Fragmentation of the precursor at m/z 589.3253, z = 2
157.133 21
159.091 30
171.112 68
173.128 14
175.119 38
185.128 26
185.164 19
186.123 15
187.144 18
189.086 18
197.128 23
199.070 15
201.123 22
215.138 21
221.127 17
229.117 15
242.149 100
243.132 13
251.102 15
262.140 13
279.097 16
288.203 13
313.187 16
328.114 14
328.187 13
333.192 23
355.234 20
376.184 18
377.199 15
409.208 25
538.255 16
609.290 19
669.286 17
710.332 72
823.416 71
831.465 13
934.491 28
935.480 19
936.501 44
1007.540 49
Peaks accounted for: 157.13 (int. IA-CO); 171.11 (b2); 185.13 (int. IA); 187.14 (int. LT-CO); 197.13 (int. LT-H2O); 215.14 (int. LT); 242.15 (b3); 262.14 (y2); 355.23 (b4); 409.21 (y3); 538.26 (y4); 609.29 (y5); 710.33 (y6); 823.42 (y7); 936.50 (y8); 1007.54 (y9)
Proposed sequence: GIALLTAEFDK
Estimated probability: 99%
PTMs: none | Monoisotopic mass: 1176.6390 Da | Precursor mass error: -2.5 ppm | Intensity explained: 58% | Bond coverage: 8 of 10 | Order taken from the database: G1-I2, D10-K11

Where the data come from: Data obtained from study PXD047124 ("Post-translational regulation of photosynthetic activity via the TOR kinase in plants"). Sample species: Nicotiana benthamiana. Conditions of this sample: material: leaf; treatment: biotin labelling; time: 30 min; extract: streptavidin enrichment of biotinylated proteins. The sample was digested using trypsin. The measurements used Q Exactive as the mass spectrometer and HCD for fragmentation.